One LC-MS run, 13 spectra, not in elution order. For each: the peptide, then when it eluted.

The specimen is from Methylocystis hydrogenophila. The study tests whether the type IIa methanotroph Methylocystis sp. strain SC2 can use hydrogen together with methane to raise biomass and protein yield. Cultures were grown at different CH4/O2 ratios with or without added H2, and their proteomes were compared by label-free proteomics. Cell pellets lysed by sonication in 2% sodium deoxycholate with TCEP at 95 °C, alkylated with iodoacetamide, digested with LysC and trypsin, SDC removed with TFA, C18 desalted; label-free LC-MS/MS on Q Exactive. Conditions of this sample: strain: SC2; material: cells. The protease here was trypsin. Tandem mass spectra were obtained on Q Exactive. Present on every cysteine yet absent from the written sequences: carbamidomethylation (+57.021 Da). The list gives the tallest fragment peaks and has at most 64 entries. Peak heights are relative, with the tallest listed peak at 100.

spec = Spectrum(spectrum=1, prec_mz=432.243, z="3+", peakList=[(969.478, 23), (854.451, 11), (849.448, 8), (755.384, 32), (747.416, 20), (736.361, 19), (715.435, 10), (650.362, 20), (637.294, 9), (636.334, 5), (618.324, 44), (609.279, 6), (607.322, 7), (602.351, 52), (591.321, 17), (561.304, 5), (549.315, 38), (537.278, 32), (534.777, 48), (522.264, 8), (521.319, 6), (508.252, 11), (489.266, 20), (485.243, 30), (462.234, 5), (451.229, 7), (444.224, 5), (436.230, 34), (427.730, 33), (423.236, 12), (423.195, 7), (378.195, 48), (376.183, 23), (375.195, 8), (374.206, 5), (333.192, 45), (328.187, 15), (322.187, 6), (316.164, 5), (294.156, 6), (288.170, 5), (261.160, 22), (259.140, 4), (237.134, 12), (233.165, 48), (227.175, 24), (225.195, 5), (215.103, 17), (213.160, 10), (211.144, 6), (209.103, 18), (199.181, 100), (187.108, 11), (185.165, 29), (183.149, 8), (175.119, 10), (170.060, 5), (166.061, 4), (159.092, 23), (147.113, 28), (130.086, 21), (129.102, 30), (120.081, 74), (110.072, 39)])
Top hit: LLVDVHGVEWK
Chance of being right: 99%
Labelled peaks: 110.07 (immonium H), 129.10 (y1-H2O), 130.09 (y1-NH3), 147.11 (y1), 159.09 (immonium W), 185.17 (LV-CO internal), 187.11 (VD-CO internal), 199.18 (a2), 213.16 (LV internal), 215.10 (VD internal), 227.18 (b2), 237.13 (VH internal), 294.16 (VHG internal), 316.16 (y2-NH3), 328.19 (LVD internal), 333.19 (y2), 378.20 (y6(2+)), 427.73 (y7(2+)), 444.22 (y3-H2O), 451.23 (VDVH internal), 462.23 (y3), 485.24 (y8(2+)), 534.78 (y9(2+)), 561.30 (y4), 591.32 (y10(2+)), 618.32 (y5), 755.38 (y6), 854.45 (y7), 969.48 (y8)
RT: 70.3 min

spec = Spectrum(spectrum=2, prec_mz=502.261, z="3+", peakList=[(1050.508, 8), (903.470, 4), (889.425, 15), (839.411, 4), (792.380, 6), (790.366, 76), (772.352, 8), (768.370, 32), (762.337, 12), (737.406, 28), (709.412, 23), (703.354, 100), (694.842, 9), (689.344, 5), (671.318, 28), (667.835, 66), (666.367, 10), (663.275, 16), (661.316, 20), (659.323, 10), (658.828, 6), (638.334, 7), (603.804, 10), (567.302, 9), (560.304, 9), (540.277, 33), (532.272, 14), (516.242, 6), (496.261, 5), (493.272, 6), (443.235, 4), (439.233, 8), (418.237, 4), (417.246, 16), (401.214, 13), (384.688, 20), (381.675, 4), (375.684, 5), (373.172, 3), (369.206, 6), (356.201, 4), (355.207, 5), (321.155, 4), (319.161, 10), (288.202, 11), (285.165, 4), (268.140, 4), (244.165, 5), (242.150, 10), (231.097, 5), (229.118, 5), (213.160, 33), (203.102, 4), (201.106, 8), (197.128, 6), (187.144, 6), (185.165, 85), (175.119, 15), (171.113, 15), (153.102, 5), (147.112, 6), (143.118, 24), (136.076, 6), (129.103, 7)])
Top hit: VAQRPNAPMTTYR
Chance of being right: 99%
Labelled peaks: 136.08 (immonium Y), 143.12 (a2), 153.10 (b2-H2O), 171.11 (b2), 175.12 (y1), 203.10 (TT internal), 285.17 (QR internal), 321.16 (y2-NH3), 356.20 (AQR internal), 369.21 (b7(2+)), 375.68 (y6-H2O(2+)), 384.69 (y6(2+)), 439.23 (y3), 496.26 (precursor-H2O(3+)), 540.28 (y4), 603.80 (y10(2+)), 658.83 (y11-H2O(2+)), 659.32 (y11-NH3(2+)), 666.37 (b6), 667.84 (y11(2+)), 671.32 (y5), 694.84 (y12-NH3(2+)), 703.35 (y12(2+)), 709.41 (a7), 737.41 (b7), 768.37 (y6), 839.41 (y7), 1050.51 (y9)
RT: 28.5 min

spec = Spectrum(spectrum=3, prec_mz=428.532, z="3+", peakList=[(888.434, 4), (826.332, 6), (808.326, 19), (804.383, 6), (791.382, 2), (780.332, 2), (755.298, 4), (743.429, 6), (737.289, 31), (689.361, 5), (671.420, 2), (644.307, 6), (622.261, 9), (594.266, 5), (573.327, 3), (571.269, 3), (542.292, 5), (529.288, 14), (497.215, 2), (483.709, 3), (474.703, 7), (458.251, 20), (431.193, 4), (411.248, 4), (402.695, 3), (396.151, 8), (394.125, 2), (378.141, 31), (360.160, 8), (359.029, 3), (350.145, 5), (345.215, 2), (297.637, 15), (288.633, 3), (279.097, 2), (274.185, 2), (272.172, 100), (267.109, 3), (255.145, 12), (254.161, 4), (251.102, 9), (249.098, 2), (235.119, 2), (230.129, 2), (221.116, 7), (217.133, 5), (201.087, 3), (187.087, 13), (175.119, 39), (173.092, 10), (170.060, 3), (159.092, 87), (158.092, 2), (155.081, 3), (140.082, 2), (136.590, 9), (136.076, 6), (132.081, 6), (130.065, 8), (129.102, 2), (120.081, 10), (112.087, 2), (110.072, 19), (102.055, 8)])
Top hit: EEHPFDAWPR
Chance of being right: 98%
Labelled peaks: 102.06 (a1), 110.07 (immonium H), 112.09 (immonium R-NH3), 120.08 (immonium F), 136.59 (y2(2+)), 158.09 (y1-NH3), 159.09 (immonium W), 175.12 (y1), 221.12 (y3-NH3(2+)), 235.12 (HP internal), 249.10 (EH-H2O internal), 254.16 (y2-H2O), 255.15 (y2-NH3), 267.11 (EH internal), 272.17 (y2), 378.14 (b3-H2O), 396.15 (b3), 431.19 (PFDA internal), 458.25 (y3), 497.22 (HPFD internal), 529.29 (y4), 622.26 (b5-H2O), 737.29 (b6-H2O), 755.30 (b6), 791.38 (y6), 808.33 (b7-H2O), 826.33 (b7), 888.43 (y7)
RT: 52.9 min

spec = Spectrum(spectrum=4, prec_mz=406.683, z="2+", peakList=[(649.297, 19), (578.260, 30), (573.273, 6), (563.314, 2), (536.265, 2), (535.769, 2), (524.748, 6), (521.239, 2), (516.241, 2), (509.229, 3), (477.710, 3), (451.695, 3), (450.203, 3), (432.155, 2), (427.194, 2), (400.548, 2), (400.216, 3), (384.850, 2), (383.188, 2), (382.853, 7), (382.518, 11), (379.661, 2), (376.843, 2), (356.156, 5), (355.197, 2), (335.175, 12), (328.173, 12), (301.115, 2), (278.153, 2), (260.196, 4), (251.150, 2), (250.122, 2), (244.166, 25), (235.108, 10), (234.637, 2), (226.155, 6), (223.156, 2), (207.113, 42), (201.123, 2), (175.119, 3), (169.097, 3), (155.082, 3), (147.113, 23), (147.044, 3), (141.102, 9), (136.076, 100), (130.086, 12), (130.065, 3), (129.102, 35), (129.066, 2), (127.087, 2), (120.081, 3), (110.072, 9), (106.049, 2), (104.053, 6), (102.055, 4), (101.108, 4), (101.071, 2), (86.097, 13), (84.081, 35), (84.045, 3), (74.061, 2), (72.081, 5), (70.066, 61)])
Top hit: YAGADGMK
Chance of being right: 99%
Labelled peaks: 84.08 (immonium K-NH3), 101.07 (AG-CO internal), 101.11 (immonium K), 104.05 (immonium M), 129.07 (AG internal), 129.10 (y1-H2O), 130.09 (y1-NH3), 136.08 (immonium Y), 147.11 (y1), 207.11 (a2), 235.11 (b2), 278.15 (y2), 301.12 (GADG internal), 335.18 (y3), 450.20 (y4), 521.24 (y5), 578.26 (y6), 649.30 (y7)
RT: 15.5 min

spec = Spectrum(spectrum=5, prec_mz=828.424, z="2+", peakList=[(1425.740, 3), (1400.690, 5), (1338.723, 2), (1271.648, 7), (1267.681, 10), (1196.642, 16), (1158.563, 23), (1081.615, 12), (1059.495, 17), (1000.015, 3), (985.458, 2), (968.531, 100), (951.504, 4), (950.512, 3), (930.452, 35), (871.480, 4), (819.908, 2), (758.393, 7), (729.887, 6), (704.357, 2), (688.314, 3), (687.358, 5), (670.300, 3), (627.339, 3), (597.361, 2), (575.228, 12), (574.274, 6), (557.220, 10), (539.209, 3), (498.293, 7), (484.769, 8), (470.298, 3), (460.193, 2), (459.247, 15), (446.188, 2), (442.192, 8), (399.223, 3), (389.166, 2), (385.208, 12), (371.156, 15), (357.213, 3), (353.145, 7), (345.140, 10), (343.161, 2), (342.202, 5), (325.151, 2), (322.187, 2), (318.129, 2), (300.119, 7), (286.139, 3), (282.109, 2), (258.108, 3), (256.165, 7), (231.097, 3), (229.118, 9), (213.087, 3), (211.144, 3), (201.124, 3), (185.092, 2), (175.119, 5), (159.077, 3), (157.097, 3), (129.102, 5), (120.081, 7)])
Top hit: ETSAADIPLAIDHFR
Chance of being right: 99%
Labelled peaks: 120.08 (immonium F), 159.08 (SA internal), 175.12 (y1), 201.12 (DI-CO internal), 211.14 (IP internal), 213.09 (b2-H2O), 229.12 (DI internal), 231.10 (b2), 258.11 (AAD internal), 300.12 (b3-H2O), 318.13 (b3), 322.19 (y2), 345.14 (SAAD internal), 371.16 (b4-H2O), 389.17 (b4), 442.19 (b5-H2O), 459.25 (y3), 484.77 (y8(2+)), 557.22 (b6-H2O), 574.27 (y4), 575.23 (b6), 670.30 (b7-H2O), 687.36 (y5), 688.31 (b7), 758.39 (y6), 819.91 (precursor-NH3(2+)), 871.48 (y7), 950.51 (y8-H2O), 951.50 (y8-NH3), 968.53 (y8), 1081.62 (y9), 1196.64 (y10), 1267.68 (y11), 1338.72 (y12), 1425.74 (y13)
RT: 76.7 min

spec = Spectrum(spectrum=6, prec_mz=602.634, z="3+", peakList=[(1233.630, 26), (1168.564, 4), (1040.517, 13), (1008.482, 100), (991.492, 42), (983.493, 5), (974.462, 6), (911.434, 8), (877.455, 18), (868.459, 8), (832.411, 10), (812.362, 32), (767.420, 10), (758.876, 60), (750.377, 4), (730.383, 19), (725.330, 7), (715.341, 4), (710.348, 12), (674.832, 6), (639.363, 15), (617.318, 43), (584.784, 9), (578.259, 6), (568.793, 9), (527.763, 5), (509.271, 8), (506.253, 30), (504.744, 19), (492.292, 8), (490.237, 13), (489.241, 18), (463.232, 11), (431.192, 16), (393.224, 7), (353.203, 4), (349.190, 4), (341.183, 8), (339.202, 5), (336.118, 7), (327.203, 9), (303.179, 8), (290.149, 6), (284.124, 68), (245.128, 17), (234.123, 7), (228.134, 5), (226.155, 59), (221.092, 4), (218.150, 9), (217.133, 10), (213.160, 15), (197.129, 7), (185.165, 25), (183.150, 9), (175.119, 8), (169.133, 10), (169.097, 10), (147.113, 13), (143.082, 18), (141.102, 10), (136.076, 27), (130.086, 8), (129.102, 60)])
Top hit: AAFPADPKPVSFDNMAK
Chance of being right: 99%
Labelled peaks: 129.10 (y1-H2O), 130.09 (y1-NH3), 141.10 (PA-CO internal), 143.08 (b2), 147.11 (y1), 169.10 (PA internal), 169.13 (PV-CO internal), 197.13 (PV internal), 217.13 (FP-CO internal), 218.15 (y2), 226.16 (PK internal), 245.13 (FP internal), 284.12 (PAD internal), 290.15 (b3), 341.18 (DPK internal), 349.19 (y3), 431.19 (FPAD internal), 463.23 (y4), 504.74 (y9(2+)), 506.25 (y14(3+)), 509.27 (PADPK internal), 568.79 (y10(2+)), 578.26 (y5), 617.32 (y11(2+)), 674.83 (y12(2+)), 710.35 (y13(2+)), 725.33 (y6), 758.88 (y14(2+)), 812.36 (y7), 832.41 (y15(2+)), 877.46 (b9-H2O), 911.43 (y8), 1008.48 (y9), 1233.63 (y11)
RT: 63.2 min

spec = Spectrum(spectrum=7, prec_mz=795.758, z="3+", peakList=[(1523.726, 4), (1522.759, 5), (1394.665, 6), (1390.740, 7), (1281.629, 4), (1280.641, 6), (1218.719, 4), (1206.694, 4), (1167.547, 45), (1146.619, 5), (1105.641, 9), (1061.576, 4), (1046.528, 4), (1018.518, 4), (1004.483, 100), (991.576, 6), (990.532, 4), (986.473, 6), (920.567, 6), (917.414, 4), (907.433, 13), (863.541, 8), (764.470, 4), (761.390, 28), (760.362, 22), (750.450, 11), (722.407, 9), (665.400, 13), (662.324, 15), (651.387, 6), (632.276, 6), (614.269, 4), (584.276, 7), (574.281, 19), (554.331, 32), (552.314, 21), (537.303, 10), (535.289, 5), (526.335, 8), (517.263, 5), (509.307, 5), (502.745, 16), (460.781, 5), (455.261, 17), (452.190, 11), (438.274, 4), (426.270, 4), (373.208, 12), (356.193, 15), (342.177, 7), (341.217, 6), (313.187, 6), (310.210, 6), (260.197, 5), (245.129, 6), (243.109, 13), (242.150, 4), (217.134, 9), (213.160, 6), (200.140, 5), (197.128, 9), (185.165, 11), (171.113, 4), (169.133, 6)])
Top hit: VLQNVPVIGANIYPFWGGSPEK
Chance of being right: 99%
Labelled peaks: 169.13 (VP-CO internal), 171.11 (IG internal), 185.17 (a2), 197.13 (VP internal), 213.16 (b2), 217.13 (PF-CO internal), 242.15 (LQ internal), 243.11 (QN internal), 245.13 (PF internal), 310.21 (PVI internal), 341.22 (b3), 342.18 (QNV internal), 356.19 (LQN internal), 373.21 (y3), 438.27 (PVIGA internal), 455.26 (b4), 502.75 (y9(2+)), 517.26 (y5), 526.34 (a5), 537.30 (b5-NH3), 552.31 (PVIGAN internal), 554.33 (b5), 574.28 (y6), 584.28 (y10(2+)), 651.39 (b6), 750.45 (b7), 760.36 (y7), 863.54 (b8), 907.43 (y8), 920.57 (b9), 986.47 (y9-H2O), 1004.48 (y9), 1105.64 (b11), 1167.55 (y10), 1218.72 (b12), 1280.64 (y11), 1394.67 (y12)
Likely co-fragmented peptide: GHEGAPLVIGDVMYLHTPFPNNVYALDLK (4+, m/z 795.91): 260.20 (y2), 452.19 (b5), 662.32 (b7), 722.41 (y6), 761.39 (b8), 1046.53 (b11), 1146.62 (y10), 1390.74 (y12)
RT: 109.1 min

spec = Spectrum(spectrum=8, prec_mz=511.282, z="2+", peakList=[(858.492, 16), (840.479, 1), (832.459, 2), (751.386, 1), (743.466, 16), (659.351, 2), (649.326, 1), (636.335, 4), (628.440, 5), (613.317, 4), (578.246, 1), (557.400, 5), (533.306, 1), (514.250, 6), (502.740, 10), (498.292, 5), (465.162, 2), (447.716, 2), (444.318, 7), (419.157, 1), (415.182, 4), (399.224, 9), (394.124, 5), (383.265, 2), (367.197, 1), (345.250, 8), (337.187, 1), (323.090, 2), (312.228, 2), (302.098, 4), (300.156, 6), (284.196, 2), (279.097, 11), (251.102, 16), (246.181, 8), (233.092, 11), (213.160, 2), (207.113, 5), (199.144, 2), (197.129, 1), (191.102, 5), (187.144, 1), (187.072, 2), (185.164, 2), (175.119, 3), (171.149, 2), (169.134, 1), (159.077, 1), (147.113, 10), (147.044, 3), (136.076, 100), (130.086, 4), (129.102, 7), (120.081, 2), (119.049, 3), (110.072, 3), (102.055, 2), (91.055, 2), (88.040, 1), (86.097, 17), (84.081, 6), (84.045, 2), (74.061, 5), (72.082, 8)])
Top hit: YDDAIVVVK
Chance of being right: 99%
Labelled peaks: 72.08 (immonium V), 84.08 (immonium K-NH3), 86.10 (immonium L/I), 88.04 (immonium D), 129.10 (y1-H2O), 130.09 (y1-NH3), 136.08 (immonium Y), 147.11 (y1), 159.08 (DA-CO internal), 171.15 (VV-CO internal), 185.16 (IV-CO internal), 187.07 (DA internal), 199.14 (VV internal), 213.16 (IV internal), 246.18 (y2), 251.10 (a2), 279.10 (b2), 284.20 (AIV internal), 300.16 (DAI internal), 302.10 (DDA internal), 312.23 (IVV internal), 345.25 (y3), 383.27 (AIVV internal), 394.12 (b3), 399.22 (DAIV internal), 415.18 (DDAI internal), 444.32 (y4), 465.16 (b4), 557.40 (y5), 578.25 (b5), 628.44 (y6), 743.47 (y7), 840.48 (y8-H2O), 858.49 (y8)
RT: 51.4 min

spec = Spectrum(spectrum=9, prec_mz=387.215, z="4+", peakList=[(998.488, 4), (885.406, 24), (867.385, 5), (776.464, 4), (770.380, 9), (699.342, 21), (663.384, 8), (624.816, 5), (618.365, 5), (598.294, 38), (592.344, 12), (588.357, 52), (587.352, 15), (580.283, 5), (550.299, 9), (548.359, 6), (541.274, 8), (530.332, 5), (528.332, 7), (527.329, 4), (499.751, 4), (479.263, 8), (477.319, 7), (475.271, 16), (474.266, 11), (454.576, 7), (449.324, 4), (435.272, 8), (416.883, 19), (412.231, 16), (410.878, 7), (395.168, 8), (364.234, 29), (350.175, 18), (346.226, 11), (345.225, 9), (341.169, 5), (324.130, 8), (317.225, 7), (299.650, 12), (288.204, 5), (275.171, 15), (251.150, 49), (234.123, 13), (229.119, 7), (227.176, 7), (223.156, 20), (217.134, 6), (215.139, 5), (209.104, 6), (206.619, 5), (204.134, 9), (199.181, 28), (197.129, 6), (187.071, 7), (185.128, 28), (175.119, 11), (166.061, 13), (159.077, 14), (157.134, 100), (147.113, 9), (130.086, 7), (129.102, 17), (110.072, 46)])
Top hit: ALLHLIDATGEHAGK
Chance of being right: 99%
Labelled peaks: 110.07 (immonium H), 129.10 (y1-H2O), 130.09 (y1-NH3), 147.11 (y1), 157.13 (a2), 159.08 (TG internal), 185.13 (b2), 187.07 (DA internal), 199.18 (LL-CO internal), 204.13 (y2), 206.62 (y4(2+)), 209.10 (HA internal), 223.16 (LH-CO internal), 227.18 (LL internal), 229.12 (ID internal), 251.15 (LH internal), 275.17 (y3), 299.65 (y6(2+)), 324.13 (GEH internal), 341.17 (y7-H2O(2+)), 350.18 (y7(2+)), 364.23 (LLH internal), 395.17 (GEHA internal), 412.23 (y4), 416.88 (y12(3+)), 435.27 (b4), 454.58 (y13(3+)), 477.32 (LLHL internal), 479.26 (HLID internal), 499.75 (y10(2+)), 541.27 (y5), 548.36 (b5), 580.28 (y6-H2O), 598.29 (y6), 624.82 (y12(2+)), 699.34 (y7), 770.38 (y8), 776.46 (b7), 885.41 (y9), 998.49 (y10)
RT: 53.7 min

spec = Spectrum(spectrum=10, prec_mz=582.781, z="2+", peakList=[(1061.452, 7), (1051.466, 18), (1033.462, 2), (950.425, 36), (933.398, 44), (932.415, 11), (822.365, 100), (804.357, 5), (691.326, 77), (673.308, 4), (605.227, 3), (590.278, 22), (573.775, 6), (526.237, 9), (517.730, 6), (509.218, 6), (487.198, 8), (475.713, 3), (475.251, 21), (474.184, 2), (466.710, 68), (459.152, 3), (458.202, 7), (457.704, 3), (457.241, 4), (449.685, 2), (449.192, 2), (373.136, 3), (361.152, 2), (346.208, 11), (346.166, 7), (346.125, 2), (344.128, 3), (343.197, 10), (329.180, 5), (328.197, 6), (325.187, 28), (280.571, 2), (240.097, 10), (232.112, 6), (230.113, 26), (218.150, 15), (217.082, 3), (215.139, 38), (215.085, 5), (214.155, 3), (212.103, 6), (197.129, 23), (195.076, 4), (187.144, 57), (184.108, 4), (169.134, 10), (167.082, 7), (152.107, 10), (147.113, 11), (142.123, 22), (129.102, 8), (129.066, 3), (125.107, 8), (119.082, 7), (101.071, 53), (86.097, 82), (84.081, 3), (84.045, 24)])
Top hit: LTQMTDEQAK
Chance of being right: 99%
Labelled peaks: 84.05 (immonium E-H2O), 84.08 (immonium K-NH3), 86.10 (immonium L/I), 101.07 (immonium Q), 129.10 (y1-H2O), 147.11 (y1), 187.14 (a2), 197.13 (b2-H2O), 212.10 (TQ-H2O internal), 215.14 (b2), 217.08 (TD internal), 218.15 (y2), 230.11 (TQ internal), 325.19 (b3-H2O), 328.20 (y3-H2O), 329.18 (y3-NH3), 343.20 (b3), 346.13 (TDE internal), 346.17 (y6(2+)), 346.21 (y3), 361.15 (TQM internal), 373.14 (DEQ internal), 457.24 (y4-H2O), 466.71 (y8-H2O(2+)), 474.18 (TDEQ internal), 475.25 (y4), 475.71 (y8(2+)), 517.73 (y9-NH3(2+)), 526.24 (y9(2+)), 573.78 (precursor-H2O(2+)), 590.28 (y5), 673.31 (y6-H2O), 691.33 (y6), 804.36 (y7-H2O), 822.37 (y7), 932.42 (y8-H2O), 933.40 (y8-NH3), 950.43 (y8), 1033.46 (y9-H2O), 1051.47 (y9)
RT: 20.0 min

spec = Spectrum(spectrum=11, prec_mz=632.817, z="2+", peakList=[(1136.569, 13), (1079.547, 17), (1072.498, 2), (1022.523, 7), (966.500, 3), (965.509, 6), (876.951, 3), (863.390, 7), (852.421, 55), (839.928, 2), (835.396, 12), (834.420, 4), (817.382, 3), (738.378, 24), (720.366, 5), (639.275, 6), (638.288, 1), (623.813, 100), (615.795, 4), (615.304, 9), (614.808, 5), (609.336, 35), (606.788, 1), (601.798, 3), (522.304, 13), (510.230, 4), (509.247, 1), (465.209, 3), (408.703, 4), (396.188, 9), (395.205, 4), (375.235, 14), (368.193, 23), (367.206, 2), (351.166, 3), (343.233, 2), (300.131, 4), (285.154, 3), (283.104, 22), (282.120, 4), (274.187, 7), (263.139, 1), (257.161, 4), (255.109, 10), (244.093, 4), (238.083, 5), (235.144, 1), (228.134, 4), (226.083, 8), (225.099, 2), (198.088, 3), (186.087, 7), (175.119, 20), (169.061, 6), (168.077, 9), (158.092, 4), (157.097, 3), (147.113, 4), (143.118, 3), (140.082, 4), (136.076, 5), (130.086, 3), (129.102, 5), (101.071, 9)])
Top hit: QGGGLNESFTVR
Chance of being right: 99%
Labelled peaks: 101.07 (a1), 158.09 (a2), 168.08 (b2-H2O), 169.06 (b2-NH3), 175.12 (y1), 186.09 (b2), 225.10 (b3-H2O), 226.08 (b3-NH3), 228.13 (LN internal), 244.09 (NE internal), 257.16 (y2-NH3), 274.19 (y2), 282.12 (b4-H2O), 283.10 (b4-NH3), 285.15 (GLN internal), 300.13 (b4), 375.24 (y3), 395.21 (b5-H2O), 396.19 (b5-NH3), 509.25 (b6-H2O), 510.23 (b6-NH3), 522.30 (y4), 609.34 (y5), 623.81 (precursor-H2O(2+)), 638.29 (b7-H2O), 639.28 (b7-NH3), 720.37 (y6-H2O), 738.38 (y6), 835.40 (y7-NH3), 852.42 (y7), 965.51 (y8), 1022.52 (y9), 1072.50 (b11-H2O), 1079.55 (y10), 1136.57 (y11)
RT: 48.7 min

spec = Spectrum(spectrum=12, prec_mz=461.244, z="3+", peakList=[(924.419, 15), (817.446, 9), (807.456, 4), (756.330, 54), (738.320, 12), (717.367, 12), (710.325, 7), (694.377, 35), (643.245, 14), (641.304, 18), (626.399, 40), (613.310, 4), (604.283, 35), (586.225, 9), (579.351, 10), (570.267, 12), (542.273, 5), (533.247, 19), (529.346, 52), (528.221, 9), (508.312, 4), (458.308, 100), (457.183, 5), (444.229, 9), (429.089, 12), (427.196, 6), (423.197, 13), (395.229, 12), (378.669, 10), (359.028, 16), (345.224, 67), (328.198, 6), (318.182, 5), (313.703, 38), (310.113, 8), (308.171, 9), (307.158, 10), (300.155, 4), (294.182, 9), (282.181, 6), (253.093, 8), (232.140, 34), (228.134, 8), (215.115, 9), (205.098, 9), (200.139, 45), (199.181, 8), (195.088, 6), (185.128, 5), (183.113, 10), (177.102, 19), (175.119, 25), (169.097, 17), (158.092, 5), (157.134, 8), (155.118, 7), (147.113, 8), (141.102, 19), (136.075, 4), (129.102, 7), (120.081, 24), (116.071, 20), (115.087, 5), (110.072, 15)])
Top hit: IGHDFADPALLGR
Chance of being right: 99%
Labelled peaks: 110.07 (immonium H), 120.08 (immonium F), 141.10 (PA-CO internal), 157.13 (AL-CO internal), 158.09 (y1-NH3), 169.10 (PA internal), 175.12 (y1), 185.13 (AL internal), 195.09 (GH internal), 215.12 (y2-NH3), 232.14 (y2), 253.09 (HD internal), 282.18 (PAL internal), 308.17 (b3), 310.11 (GHD internal), 313.70 (y6(2+)), 328.20 (y3-NH3), 345.22 (y3), 378.67 (b7(2+)), 423.20 (b4), 427.20 (b8(2+)), 457.18 (GHDF internal), 458.31 (y4), 529.35 (y5), 542.27 (a5), 570.27 (b5), 613.31 (a6), 626.40 (y6), 641.30 (b6), 738.32 (b7-H2O), 756.33 (b7), 924.42 (b9)
RT: 61.4 min

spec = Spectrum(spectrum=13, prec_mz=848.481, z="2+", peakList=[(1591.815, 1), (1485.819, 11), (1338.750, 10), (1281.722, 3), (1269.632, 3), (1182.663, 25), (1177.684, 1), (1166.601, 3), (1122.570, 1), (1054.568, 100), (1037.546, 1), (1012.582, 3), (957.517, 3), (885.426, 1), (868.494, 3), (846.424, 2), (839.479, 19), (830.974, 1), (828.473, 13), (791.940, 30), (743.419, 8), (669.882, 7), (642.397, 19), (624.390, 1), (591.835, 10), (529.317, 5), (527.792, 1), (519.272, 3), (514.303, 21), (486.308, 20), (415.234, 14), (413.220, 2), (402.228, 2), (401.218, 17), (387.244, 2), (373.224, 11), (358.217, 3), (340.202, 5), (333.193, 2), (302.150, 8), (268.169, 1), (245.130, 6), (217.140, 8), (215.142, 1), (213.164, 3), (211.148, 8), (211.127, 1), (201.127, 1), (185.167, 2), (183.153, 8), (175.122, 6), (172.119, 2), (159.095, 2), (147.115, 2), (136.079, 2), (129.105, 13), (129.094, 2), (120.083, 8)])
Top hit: LPFGVKPEPVLWASR
Chance of being right: 99%
Labelled peaks: 120.08 (immonium F), 175.12 (y1), 183.15 (a2), 211.15 (b2), 245.13 (PF internal), 302.15 (PFG internal), 333.19 (y3), 340.20 (b3-H2O), 358.22 (b3), 401.22 (PFGV internal), 415.23 (b4), 486.31 (a5), 514.30 (b5), 519.27 (y4), 527.79 (y9(2+)), 529.32 (PFGVK internal), 591.84 (y10(2+)), 624.39 (b6-H2O), 642.40 (b6), 669.88 (y12(2+)), 743.42 (y13(2+)), 791.94 (y14(2+)), 828.47 (y7), 839.48 (precursor-H2O(2+)), 868.49 (b8), 957.52 (y8), 1037.55 (y9-NH3), 1054.57 (y9), 1177.68 (b11), 1182.66 (y10), 1281.72 (y11), 1338.75 (y12), 1485.82 (y13)
RT: 84.6 min